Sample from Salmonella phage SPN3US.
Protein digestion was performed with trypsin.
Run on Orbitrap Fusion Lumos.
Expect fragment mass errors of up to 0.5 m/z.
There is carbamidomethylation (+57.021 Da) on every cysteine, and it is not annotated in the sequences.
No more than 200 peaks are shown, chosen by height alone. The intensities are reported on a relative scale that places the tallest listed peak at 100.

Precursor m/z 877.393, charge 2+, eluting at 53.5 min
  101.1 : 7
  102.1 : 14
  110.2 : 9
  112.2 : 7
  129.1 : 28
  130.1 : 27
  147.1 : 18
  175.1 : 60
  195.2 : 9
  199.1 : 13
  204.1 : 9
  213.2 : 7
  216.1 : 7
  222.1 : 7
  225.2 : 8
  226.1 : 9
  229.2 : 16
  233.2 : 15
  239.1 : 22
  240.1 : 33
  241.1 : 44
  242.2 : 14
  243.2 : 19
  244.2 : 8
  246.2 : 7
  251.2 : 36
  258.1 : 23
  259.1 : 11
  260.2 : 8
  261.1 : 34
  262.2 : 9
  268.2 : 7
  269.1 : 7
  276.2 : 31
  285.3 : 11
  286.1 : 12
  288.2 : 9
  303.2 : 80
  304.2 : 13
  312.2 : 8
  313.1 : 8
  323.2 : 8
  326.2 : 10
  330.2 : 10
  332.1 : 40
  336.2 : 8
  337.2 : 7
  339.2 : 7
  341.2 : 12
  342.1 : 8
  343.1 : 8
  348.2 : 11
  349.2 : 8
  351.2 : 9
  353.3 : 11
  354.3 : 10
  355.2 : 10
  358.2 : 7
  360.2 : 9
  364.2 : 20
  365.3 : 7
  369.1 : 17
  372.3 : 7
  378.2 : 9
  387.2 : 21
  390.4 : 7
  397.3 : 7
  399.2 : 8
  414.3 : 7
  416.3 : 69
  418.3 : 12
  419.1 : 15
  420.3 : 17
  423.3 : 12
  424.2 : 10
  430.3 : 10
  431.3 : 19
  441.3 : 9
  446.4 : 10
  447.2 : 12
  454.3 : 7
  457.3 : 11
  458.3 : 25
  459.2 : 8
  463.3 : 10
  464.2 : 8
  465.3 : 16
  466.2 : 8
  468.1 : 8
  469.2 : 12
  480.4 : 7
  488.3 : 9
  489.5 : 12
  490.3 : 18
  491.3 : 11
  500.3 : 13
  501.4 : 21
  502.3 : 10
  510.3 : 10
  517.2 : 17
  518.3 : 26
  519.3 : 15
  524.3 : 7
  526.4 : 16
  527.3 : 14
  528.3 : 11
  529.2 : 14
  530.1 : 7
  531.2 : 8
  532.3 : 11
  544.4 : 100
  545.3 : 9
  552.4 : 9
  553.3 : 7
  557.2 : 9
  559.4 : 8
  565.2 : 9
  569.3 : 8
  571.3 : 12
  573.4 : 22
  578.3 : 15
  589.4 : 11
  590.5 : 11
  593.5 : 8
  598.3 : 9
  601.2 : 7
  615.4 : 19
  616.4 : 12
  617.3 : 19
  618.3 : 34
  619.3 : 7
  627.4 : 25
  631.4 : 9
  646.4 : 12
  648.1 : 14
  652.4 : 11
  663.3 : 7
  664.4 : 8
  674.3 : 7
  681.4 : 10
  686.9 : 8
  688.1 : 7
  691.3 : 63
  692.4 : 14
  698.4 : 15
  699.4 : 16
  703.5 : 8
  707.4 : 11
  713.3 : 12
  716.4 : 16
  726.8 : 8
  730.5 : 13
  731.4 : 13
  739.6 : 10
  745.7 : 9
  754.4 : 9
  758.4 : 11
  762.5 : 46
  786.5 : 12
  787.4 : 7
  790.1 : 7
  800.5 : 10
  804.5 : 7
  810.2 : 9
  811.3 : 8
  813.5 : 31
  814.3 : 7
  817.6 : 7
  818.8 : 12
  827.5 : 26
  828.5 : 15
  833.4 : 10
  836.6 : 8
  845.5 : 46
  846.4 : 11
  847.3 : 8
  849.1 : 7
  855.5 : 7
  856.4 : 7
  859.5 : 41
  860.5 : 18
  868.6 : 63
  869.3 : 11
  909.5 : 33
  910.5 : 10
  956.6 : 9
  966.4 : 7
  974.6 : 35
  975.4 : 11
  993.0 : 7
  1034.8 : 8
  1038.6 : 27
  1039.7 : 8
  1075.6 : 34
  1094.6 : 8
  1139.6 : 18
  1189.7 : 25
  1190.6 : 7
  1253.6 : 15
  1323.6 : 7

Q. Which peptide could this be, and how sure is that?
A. [Acetyl]-SEQNNTEM[Oxidation]AFQIQR [almost certain, 99%]

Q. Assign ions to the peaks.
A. y1+ 175.1, y2+ 303.2, y3+ 416.3, y4+ 544.4, y5+ 691.3, y6+ 762.5, y7+ 909.5, y8+ 1038.6, y9+ 1139.6, y10+ 1253.6, b3+ 387.2, b4+ 501.4, b6+ 716.4, b7+ 845.5, y2-NH3+ 286.1, y4-H2O+ 526.4, y5-NH3+ 674.3, b2-H2O+ 241.1, b3-H2O+ 369.1, b5-NH3+ 598.3, b6-H2O+ 698.4, a1+ 102.1, precursor-H2O++ 868.6, y4+ iso1 545.3, y5+ iso1 692.4, b7+ iso1 846.4, y7+ iso1 910.5, y8+ iso1 1039.7